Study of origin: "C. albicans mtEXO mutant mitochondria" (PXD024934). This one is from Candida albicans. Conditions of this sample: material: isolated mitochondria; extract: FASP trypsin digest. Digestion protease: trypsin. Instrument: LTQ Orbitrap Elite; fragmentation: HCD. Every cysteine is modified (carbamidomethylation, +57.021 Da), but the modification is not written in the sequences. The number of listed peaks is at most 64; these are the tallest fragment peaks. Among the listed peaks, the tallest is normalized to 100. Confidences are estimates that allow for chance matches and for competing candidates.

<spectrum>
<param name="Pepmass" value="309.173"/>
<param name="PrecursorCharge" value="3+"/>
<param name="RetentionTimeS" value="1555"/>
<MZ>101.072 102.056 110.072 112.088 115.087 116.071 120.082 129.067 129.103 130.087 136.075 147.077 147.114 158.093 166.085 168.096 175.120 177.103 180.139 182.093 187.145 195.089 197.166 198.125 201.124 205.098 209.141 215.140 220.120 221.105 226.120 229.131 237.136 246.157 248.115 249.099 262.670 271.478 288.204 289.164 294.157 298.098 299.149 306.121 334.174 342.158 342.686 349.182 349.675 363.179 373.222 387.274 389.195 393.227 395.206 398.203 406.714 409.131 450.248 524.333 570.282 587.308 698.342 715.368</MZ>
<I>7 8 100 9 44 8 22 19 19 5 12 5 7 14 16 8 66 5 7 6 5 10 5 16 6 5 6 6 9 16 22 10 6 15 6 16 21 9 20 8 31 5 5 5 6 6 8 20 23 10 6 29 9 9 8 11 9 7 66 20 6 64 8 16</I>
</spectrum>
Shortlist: {"LPQHGFAR": "very high, 99%"}
Modifications: none; Intensity explained: 58%; Cleavages seen: 7 of 7; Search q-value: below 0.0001; From protein: Glucose-6-phosphate 1-epimerase (CAALFM_C501230CA, Q5A1Q0); Protein's organism: Candida albicans; Neutral mass: 924.497 Da; Stretches of unproven order: none
Explained peaks:
101.072	Imm-Q
110.072	Imm-H
112.088	Imm-R-NH3
120.082	Imm-F
158.093	y1-NH3
175.120	y1
177.103	internal-GF-CO
195.089	internal-HG
198.125	internal-PQ-CO
205.098	internal-GF
226.120	internal-PQ
229.131	y2-NH3
246.157	y2
271.478	y7 3+
294.157	y5 2+
342.158	internal-HGF
349.675	y6-NH3 2+
363.179	internal-PQH
393.227	y3
398.203	y7-NH3 2+
406.714	y7 2+
450.248	y4
570.282	y5-NH3
587.308	y5
698.342	y6-NH3
715.368	y6